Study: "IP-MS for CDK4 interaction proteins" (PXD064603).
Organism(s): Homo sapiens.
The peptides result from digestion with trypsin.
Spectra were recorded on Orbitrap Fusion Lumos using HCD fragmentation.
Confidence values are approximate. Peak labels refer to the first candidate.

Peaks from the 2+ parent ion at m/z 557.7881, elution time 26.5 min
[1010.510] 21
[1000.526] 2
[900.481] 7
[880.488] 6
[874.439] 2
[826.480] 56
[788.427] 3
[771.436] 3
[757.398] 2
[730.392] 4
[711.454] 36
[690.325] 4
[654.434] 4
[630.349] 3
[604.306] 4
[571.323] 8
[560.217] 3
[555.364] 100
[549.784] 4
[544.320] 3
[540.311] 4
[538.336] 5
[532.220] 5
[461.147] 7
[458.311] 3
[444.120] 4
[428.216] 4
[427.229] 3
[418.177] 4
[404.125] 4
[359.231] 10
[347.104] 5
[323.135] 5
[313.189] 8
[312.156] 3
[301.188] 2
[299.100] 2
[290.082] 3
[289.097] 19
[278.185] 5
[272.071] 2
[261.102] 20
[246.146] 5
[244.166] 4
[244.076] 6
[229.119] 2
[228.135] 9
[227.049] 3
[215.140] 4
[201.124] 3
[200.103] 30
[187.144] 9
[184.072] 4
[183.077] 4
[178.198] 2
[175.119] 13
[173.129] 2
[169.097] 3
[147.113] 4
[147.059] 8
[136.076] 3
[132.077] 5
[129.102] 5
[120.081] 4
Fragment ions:
175.119 → y1 +R
458.311 → y4 +ALV
555.364 → y5 +P
278.185 → y5^2+
654.434 → y6 +V
711.454 → y7 +G
826.480 → y8 +D
1000.526 → y9 +C[Propionamide]
289.097 → b2 +NC[Propionamide]
404.125 → b3 +D
461.147 → b4 +G
560.217 → b5 +V
538.336 → y5-NH3
272.071 → b2-NH3
444.120 → b4-NH3
261.102 → a2
532.220 → a5
169.097 → int. PA
290.082 → int. C[Propionamide]D
347.104 → int. C[Propionamide]DG
Best hit: NC[Propionamide]DGVPALVR
Probability: 0.90
Alternative assignments: none found
Mods: propionamide on C2
Monoisotopic mass: 1113.5601 Da
Precursor mass error: +1.4 ppm
Matched intensity: 56%
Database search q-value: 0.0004
Protein: Catenin delta-1 (CTNND1, O60716)
Position in protein: 449-458
Species: Homo sapiens
Order not shown by the fragments: A7-V9